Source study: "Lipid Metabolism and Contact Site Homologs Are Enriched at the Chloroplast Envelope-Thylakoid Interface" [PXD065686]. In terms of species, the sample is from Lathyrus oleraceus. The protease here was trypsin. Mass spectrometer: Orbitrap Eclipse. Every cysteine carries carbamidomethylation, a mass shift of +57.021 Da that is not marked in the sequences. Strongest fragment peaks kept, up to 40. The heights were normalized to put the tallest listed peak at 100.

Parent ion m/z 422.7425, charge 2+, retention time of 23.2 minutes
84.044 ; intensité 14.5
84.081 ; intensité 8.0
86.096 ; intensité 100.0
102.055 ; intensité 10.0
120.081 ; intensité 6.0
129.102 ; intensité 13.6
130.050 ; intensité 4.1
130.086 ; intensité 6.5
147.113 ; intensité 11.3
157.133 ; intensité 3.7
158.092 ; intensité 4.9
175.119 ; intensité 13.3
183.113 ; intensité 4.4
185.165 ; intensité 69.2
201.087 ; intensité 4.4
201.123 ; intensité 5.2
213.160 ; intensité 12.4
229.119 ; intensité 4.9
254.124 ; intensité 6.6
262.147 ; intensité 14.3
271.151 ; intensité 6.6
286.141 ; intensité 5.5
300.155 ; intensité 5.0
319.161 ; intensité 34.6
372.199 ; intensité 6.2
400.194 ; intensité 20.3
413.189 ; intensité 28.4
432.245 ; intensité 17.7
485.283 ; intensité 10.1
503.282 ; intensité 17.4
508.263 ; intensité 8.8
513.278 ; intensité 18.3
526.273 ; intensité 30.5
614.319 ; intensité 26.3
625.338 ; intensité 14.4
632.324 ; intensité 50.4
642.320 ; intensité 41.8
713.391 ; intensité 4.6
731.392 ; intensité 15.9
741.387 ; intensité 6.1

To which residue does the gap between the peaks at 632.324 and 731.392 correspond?
Spacing 99.068 -> valine (V), residue mass 99.068.

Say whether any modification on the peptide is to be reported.
No, nothing to report.

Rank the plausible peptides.
LVEAIGDK
Reliability: firm

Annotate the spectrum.
Imm-L/I (86.096) | a2 (185.165) | y6 (632.324) | y3 (319.161) | y6-H2O (614.319) | y4 (432.245) | y5 (503.282) | y7 (731.392) | Imm-E-H2O (84.044) | y1-H2O (129.102) | b2 (213.160) | y1 (147.113) | Imm-E (102.055) | Imm-K-NH3 (84.081) | y1-NH3 (130.086) | int(IGD) (286.141) | int(VE-CO) (201.123) | int(VEA) (300.155) | int(VE) (229.119) | int(EA) (201.087)

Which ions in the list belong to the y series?
y1, y3, y4, y5, y6 and y7.